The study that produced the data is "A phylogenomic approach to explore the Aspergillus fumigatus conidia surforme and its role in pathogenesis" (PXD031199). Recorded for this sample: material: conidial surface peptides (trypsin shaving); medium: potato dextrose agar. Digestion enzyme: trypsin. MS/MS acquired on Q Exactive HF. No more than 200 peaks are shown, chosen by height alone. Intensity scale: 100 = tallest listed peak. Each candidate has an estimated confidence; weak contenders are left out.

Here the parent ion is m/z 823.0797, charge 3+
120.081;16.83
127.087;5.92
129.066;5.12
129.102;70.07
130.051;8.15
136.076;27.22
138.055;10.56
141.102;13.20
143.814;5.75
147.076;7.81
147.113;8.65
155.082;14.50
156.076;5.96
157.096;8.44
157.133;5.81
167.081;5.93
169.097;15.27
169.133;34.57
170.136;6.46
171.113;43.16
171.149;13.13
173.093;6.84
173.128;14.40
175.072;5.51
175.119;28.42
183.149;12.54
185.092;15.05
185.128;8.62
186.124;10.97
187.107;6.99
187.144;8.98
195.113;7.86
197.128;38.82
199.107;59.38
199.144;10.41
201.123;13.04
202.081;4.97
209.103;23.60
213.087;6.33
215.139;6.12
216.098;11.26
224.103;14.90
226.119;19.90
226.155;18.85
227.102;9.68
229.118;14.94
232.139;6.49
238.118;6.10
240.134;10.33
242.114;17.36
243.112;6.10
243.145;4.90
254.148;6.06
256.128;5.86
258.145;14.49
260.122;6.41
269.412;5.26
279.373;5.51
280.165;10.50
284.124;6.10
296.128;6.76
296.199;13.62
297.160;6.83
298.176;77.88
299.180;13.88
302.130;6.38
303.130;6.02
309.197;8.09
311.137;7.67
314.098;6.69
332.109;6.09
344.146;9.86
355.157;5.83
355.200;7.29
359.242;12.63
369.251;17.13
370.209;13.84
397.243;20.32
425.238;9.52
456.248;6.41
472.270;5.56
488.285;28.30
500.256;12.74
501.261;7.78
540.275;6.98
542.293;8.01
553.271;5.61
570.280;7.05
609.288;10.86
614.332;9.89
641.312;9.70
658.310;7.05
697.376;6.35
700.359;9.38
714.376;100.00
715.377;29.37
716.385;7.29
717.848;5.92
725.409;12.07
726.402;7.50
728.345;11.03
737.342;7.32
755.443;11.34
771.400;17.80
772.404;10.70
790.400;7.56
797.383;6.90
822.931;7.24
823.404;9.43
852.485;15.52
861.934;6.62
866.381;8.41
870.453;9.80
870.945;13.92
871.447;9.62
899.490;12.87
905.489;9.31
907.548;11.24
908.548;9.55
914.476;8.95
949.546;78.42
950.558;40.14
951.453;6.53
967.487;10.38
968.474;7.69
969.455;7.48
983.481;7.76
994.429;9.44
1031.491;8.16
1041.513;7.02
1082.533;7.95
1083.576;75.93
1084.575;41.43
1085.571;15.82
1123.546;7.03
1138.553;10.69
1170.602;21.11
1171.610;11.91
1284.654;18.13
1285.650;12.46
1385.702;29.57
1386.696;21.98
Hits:
#1 TPVVEDSPGSITNSPSGKPEEALR, very strong, 99%
Formula: C104H171N29O40 | Theoretical neutral mass: 2466.2238 Da | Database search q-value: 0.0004 | Measured neutral mass: 2466.217 Da | Residues whose order the peaks leave open: T1-P2, E5-D6, P8-S10, P15-S16, G17-K18, P19-E20, A22-L23
Peak annotations:
175.119  y1
359.242  y3
488.285  y4
714.376  y6
899.490  y8
1083.576  y10
542.293  y10^2
1170.602  y11
1284.654  y12
1385.702  y13
870.453  y17^2
199.107  b2
298.176  b3
397.243  b4
641.312  b6
728.345  b7
969.455  b10
1082.533  b11
861.934  y17-NH3^2
280.165  b3-H2O
951.453  b10-H2O
1138.553  b23-NH3^2
171.113  a2
369.251  a4
224.103  internal SPG-H2O
240.134  internal GSI-H2O
242.114  internal SPG
258.145  internal GSI
303.130  internal TNS
314.098  internal EDS-H2O
332.109  internal EDS
344.146  internal VED
355.200  internal KPE
370.209  internal PSGK
425.238  internal PVVE
456.248  internal PGSIT
299.180  b3 M+1
715.377  y6 M+1
716.385  y6 M+2
1084.575  y10 M+1
1085.571  y10 M+2
1171.610  y11 M+1
1285.650  y12 M+1
1386.696  y13 M+1